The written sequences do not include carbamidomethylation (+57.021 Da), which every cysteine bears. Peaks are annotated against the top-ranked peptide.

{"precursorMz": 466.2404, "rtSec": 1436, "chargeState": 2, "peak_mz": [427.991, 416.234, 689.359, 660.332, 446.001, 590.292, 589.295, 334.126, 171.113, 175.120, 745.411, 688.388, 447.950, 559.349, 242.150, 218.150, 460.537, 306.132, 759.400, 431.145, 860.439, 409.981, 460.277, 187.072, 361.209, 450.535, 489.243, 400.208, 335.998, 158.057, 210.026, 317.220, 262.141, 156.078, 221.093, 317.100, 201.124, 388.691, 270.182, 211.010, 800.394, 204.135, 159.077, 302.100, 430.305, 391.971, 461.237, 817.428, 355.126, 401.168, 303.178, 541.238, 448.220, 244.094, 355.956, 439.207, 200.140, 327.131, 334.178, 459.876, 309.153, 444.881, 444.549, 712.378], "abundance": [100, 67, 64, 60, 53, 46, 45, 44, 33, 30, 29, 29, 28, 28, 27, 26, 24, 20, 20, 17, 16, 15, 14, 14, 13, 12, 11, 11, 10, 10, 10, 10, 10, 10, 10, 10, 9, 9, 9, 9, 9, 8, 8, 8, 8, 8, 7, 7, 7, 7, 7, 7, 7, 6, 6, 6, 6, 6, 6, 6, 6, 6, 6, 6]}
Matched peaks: 262.14 y2 +DK, 361.21 y3 +V, 460.28 y4 +V, 559.35 y5 +V, 688.39 y6 +E, 745.41 y7 +G, 860.44 y8 +N[Deamidated], 187.07 b2 +AN[Deamidated], 244.09 b3 +G, 355.13 b4-H2O, 159.08 a2
Candidates:
  AN[Deamidated]GEVVVDK (prob. 90%)
PTMs: deamidation on N2 | Chemical formula: C39H66N10O16 | Theoretical neutral mass: 930.4658 Da | Error: +0.5 ppm | Share of listed intensity explained: 15% | Bond coverage: 7 of 8 | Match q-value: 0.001 | Protein: Cytochrome f (petA, P23577) | Residues: 230-238 | Precursor neutral mass: 930.466 Da | Order not fixed by the main ion series: D8-K9

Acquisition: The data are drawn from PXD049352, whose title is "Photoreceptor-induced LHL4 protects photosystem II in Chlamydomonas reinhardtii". The analysed material came from Chlamydomonas reinhardtii. The proteins were cleaved with trypsin. Analysis was carried out on Orbitrap Exploris 480.